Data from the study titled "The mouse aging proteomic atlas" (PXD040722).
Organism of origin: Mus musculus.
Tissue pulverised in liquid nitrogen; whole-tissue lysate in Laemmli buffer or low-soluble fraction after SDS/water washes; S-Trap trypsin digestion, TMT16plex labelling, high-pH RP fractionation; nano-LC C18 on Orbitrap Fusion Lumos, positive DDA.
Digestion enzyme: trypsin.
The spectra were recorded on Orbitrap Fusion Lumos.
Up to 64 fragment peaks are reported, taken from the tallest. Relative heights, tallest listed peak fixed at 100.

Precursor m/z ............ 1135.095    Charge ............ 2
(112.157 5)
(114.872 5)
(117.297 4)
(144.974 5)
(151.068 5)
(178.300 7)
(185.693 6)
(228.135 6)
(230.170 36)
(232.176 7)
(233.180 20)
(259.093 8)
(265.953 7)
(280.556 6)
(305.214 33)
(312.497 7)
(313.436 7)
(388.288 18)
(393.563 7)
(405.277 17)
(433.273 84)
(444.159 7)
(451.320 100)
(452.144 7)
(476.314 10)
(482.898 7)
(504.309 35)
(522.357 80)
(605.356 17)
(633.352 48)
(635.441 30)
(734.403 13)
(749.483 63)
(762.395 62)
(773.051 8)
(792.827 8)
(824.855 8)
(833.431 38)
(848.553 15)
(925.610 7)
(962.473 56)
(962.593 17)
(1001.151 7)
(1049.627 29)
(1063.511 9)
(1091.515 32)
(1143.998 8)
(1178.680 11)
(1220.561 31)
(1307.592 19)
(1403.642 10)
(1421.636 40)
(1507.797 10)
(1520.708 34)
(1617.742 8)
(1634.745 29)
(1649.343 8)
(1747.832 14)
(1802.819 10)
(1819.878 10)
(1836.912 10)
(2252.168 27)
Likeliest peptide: (tmtpro)-QAEEAEEQ(deam)SNVNLAK(tmtpro) - near certain
Bond coverage: 14 of 14
Precursor neutral mass: 2268.175 Da
Residues the ladder does not order: none
Identified fragments: 451.32 -> y1; 522.36 -> y2; 635.44 -> y3; 749.48 -> y4; 848.55 -> y5; 962.59 -> y6; 1049.63 -> y7; 1178.68 -> y8; 1507.80 -> y11; 1836.91 -> y14; 433.27 -> b1; 504.31 -> b2; 633.35 -> b3; 762.40 -> b4; 833.43 -> b5; 962.47 -> b6; 1091.52 -> b7; 1220.56 -> b8; 1307.59 -> b9; 1421.64 -> b10; 1520.71 -> b11; 1634.75 -> b12; 1747.83 -> b13; 1819.88 -> y14-NH3; 405.28 -> a1; 476.31 -> a2; 605.36 -> a3; 734.40 -> a4; 228.14 -> int NL; 259.09 -> int EE; 305.21 -> intact tag